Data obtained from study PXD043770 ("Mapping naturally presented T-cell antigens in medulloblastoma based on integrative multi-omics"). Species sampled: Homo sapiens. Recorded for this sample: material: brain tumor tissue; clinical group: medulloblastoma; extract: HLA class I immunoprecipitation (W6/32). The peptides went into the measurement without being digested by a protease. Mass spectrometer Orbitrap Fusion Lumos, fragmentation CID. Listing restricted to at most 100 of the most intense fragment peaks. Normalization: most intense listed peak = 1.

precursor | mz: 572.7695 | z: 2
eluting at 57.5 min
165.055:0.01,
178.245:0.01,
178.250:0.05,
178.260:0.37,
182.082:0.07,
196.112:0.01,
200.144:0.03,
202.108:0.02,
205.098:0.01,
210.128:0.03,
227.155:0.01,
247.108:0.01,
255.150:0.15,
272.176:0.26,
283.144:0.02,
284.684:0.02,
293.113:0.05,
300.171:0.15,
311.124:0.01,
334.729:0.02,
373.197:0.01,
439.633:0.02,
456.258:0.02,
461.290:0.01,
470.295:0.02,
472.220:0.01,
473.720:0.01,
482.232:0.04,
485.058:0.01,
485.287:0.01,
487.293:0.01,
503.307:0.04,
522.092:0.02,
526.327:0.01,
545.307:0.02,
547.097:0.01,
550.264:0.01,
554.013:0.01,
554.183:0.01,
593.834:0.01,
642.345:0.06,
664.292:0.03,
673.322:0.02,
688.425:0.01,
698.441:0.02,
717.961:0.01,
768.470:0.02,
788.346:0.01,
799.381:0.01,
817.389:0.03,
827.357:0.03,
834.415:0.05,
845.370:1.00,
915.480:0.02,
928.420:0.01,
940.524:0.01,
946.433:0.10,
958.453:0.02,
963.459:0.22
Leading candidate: WIGDKSFEY (prob. 0.99)
Mods: none | Calculated monoisotopic mass: 1143.5237 Da | Precursor error: +0.7 ppm | Explained intensity: 63% | Taxon: Homo sapiens | Precursor neutral mass: 1143.524 Da
Ions assigned:
182.082  y1
272.176  a2
293.113  y2-H2O
300.171  b2
311.124  y2
472.220  b4
473.720  b8-NH3²⁺
482.232  b8²⁺
673.322  y5
788.346  y6
817.389  b7-NH3
827.357  y7-H2O
834.415  b7
845.370  y7
946.433  b8-NH3
958.453  y8
963.459  b8